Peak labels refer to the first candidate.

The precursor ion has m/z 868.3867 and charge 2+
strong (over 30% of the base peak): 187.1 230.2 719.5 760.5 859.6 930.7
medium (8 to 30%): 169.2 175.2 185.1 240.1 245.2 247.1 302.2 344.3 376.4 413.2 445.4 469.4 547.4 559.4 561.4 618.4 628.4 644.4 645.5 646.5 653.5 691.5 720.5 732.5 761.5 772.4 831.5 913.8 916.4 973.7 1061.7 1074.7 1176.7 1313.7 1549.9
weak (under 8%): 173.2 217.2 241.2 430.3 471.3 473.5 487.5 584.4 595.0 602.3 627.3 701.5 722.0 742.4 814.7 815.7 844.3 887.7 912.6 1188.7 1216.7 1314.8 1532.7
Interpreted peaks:
187.1	y2
302.2	y3
344.3	b1
445.4	b2
559.4	b3
646.5	b4
760.5	b5
930.7	b7
1061.7	b8
1176.7	b9
1549.9	b12
169.2	y2-H2O
413.2	y4-H2O
628.4	b4-H2O
742.4	b5-H2O
912.6	b7-H2O
1532.7	b12-NH3
618.4	a4
732.5	a5
831.5	a6
761.5	b5 13C
Proposed sequence: (tmt)-NTNSNVAMDEEDPA
Est. probability: 0.99
Mods: a TMT 6/10/11-plex tag on the N-terminus
Molecular formula: C66[13C]4H111N18[15N]O30S
Share of listed intensity explained: 48%
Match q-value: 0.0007
Taxon: Homo sapiens
Order not fixed by the main ion series: V6-A7, P13-A14

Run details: The sample derives from Homo sapiens. enzyme=trypsin. Instrument: Orbitrap Fusion (fragmentation by HCD). Low-resolution MS/MS; allow 0.5 m/z on fragment masses.